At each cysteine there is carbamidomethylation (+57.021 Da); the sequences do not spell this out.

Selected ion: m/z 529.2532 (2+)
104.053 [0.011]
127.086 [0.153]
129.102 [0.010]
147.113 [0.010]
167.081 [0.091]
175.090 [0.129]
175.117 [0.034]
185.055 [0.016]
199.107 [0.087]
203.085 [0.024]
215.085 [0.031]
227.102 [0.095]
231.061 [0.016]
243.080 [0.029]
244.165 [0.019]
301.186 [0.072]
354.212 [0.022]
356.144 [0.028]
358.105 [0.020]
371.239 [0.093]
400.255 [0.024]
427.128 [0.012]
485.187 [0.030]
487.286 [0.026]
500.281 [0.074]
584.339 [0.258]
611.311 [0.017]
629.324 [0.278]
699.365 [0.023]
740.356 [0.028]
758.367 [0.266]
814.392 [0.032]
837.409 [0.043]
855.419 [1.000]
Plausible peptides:
* AMPEEEPVR (firm, 99%)
Mods: none
Calculated mass: 1056.4910 Da
Precursor error: +0.8 ppm
Intensity explained: 73%
Bonds covered: 6 of 8
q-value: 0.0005
Precursor neutral mass: 1056.492 Da
Residues the ladder does not order: A1-M2, P7-V8
Interpreted peaks:
175.117 y1
371.239 y3
500.281 y4
629.324 y5
758.367 y6
855.419 y7
203.085 b2
354.212 y3-NH3
611.311 y5-H2O
740.356 y6-H2O
837.409 y7-H2O
175.090 a2
199.107 int(PE-CO)
227.102 int(PE)
356.144 int(PEE)
485.187 int(PEEE)
104.053 imm. M

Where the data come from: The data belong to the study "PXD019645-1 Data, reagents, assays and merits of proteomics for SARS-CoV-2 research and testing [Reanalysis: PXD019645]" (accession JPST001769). Proteins were subjected to digestion with trypsin. Instrument for these spectra: Orbitrap Fusion Lumos.